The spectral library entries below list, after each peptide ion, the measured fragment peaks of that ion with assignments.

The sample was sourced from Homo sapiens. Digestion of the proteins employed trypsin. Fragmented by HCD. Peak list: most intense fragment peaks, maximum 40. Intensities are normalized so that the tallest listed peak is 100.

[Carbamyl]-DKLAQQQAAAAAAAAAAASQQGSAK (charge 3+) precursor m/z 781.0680
163.086 = 25.32
169.097 = 16.94
175.118 = 18.92
191.081 = 39.04
214.118 = 20.03 (internal AAA)
234.692 = 6.34
285.154 = 8.36 (internal AAAA)
290.149 = 7.60
295.113 = 6.00
298.141 = 7.64
362.203 = 23.49 (y4)
428.222 = 20.51 (b7++)
463.737 = 85.21 (b8++)
490.260 = 9.92 (y5)
490.748 = 5.85 (b9-NH3++)
499.255 = 91.75 (b9++)
534.775 = 93.31 (b10++)
570.295 = 100.00 (b11++)
604.817 = 16.98
605.811 = 46.53 (b12++)
636.810 = 30.37
637.323 = 22.24 (y15++)
641.335 = 32.93 (b13++)
671.311 = 16.17
676.852 = 9.27 (b14++)
677.353 = 9.31 (b14++ isotope)
705.352 = 49.07 (y7)
754.397 = 6.33
765.353 = 7.64
776.393 = 49.32 (y8)
847.426 = 42.90 (y9)
918.463 = 37.55 (y10)
940.447 = 5.70
989.503 = 27.39 (y11)
997.507 = 8.83 (b9)
1060.545 = 18.24 (y12)
1068.544 = 10.26 (b10)
1131.601 = 7.91
1208.632 = 22.08
1272.620 = 21.20
ID confidence: confident

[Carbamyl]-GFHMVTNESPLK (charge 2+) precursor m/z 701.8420
120.081 = 14.97 (imm(F))
129.102 = 27.54 (y1-H2O)
130.086 = 22.21 (y1-NH3)
143.118 = 32.14
147.113 = 47.32 (y1)
183.149 = 25.51 (internal PL-CO)
193.108 = 10.70
198.087 = 9.50
211.144 = 23.37 (internal PL)
244.165 = 22.95
260.197 = 15.67 (y2)
269.107 = 16.51 (internal HM)
285.135 = 9.63 (internal FH)
317.161 = 17.96
324.146 = 13.91
342.156 = 31.89
345.156 = 30.50
357.167 = 33.21 (a3)
357.250 = 90.24 (y3)
368.136 = 12.54
385.162 = 100.00 (b3)
428.287 = 12.01
444.282 = 43.25 (y4)
456.264 = 10.04
473.197 = 10.64
488.207 = 11.32 (a4)
516.203 = 53.67 (b4)
578.295 = 28.73 (y10++)
615.272 = 32.30 (b5)
658.392 = 14.87
659.395 = 36.55
680.340 = 12.54
698.306 = 11.18 (b6-H2O)
716.321 = 10.57 (b6)
788.416 = 48.28 (y7)
887.484 = 62.42 (y8)
959.405 = 16.01 (b8)
1018.525 = 65.60 (y9)
1028.425 = 13.01 (b9-H2O)
1046.437 = 11.25 (b9)
ID confidence: confident